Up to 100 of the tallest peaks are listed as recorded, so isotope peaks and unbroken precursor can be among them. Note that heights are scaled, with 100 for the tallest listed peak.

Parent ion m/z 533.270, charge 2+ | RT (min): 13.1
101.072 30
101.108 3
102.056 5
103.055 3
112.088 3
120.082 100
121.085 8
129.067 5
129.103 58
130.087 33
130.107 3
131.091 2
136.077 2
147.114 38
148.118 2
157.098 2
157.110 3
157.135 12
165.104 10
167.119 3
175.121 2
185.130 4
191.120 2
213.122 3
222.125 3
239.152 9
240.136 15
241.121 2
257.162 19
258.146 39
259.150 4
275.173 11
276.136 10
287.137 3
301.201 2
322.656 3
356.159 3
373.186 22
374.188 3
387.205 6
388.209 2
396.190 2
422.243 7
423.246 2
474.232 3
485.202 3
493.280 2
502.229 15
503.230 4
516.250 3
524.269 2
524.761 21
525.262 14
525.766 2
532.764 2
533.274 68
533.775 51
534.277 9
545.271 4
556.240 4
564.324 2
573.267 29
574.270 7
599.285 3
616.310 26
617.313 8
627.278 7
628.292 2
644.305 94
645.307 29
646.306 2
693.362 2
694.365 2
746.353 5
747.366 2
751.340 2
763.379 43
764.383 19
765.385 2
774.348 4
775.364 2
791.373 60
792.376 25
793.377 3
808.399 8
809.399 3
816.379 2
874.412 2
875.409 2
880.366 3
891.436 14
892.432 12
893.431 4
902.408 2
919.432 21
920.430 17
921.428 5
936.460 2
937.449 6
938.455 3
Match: RTDEAAFQK (prob. 99%)
Theoretical neutral mass: 1064.5251 Da | Share of listed intensity explained: 88% | Backbone bonds with an ion: 6 of 8 | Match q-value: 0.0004 | Protein's organism: Mus musculus | Precursor neutral mass: 1064.525 Da
Marked peaks:
mz,ion
147.114,y1
275.173,y2
422.243,y3
493.280,y4
693.362,y6
373.186,b3
502.229,b4
573.267,b5
287.137,b5^2+
644.305,b6
322.656,b6^2+
791.373,b7
396.190,b7^2+
919.432,b8
129.103,y1-H2O
130.087,y1-NH3
257.162,y2-H2O
258.146,y2-NH3
356.159,b3-NH3
485.202,b4-NH3
556.240,b5-NH3
627.278,b6-NH3
774.348,b7-NH3
902.408,b8-NH3
474.232,a4
545.271,a5
616.310,a6
763.379,a7
891.436,a8
524.269,precursor-H2O^2+
524.761,precursor-NH3^2+
533.274,precursor^2+
276.136,int FQ
101.072,imm(Q)
101.108,imm(K)
102.056,imm(E)
112.088,imm(R-NH3)
120.082,imm(F)
121.085,imm(F) iso1
130.107,y1-H2O iso1
131.091,y1-NH3 iso1
148.118,y1 iso1
259.150,y2-NH3 iso1
374.188,b3 iso1
423.246,y3 iso1
503.230,b4 iso1
525.262,precursor-NH3^2+ iso1
525.766,precursor-NH3^2+ iso2
533.775,precursor^2+ iso1
534.277,precursor^2+ iso2
574.270,b5 iso1
617.313,a6 iso1
645.307,b6 iso1
646.306,b6 iso2
694.365,y6 iso1
764.383,a7 iso1
765.385,a7 iso2
792.376,b7 iso1
793.377,b7 iso2
892.432,a8 iso1
893.431,a8 iso2
920.430,b8 iso1
921.428,b8 iso2

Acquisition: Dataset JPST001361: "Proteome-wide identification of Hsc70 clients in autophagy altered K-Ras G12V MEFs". The specimen is from Mus musculus. Sample details: strain: mouse embryonic fibroblasts, K-Ras G12V; material: cells; extract: Hsc70 co-immunoprecipitation. The proteins had been digested by trypsin. The mass spectrometer used for acquisition was Q Exactive.